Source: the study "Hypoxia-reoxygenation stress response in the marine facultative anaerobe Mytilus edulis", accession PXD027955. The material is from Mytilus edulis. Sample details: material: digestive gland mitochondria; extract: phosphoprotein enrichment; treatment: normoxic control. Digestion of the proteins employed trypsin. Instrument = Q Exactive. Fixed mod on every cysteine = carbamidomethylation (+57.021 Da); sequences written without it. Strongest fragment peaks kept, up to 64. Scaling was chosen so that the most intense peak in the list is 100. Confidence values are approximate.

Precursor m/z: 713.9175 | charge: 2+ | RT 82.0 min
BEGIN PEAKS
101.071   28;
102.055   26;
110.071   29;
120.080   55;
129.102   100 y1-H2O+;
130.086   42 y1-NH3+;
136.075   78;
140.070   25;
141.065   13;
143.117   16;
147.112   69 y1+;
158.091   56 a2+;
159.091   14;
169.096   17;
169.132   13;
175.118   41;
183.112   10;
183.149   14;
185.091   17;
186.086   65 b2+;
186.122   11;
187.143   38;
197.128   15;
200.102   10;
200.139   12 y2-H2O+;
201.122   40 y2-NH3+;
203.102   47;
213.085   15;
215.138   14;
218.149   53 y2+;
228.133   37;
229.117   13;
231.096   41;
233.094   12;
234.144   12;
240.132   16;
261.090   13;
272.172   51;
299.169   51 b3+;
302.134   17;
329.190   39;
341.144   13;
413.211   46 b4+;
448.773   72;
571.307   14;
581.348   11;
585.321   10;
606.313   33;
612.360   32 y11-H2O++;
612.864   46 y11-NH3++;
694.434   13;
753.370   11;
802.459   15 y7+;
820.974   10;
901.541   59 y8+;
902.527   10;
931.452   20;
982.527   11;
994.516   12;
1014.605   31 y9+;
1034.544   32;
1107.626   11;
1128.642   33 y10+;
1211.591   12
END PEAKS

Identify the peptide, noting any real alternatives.
NALNIVKDDLIAK - 0.99

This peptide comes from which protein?
SPAG9 (MEDL_18121, A0A8S3R9W6), residues 513 to 525.

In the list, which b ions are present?
b2, b3 and b4.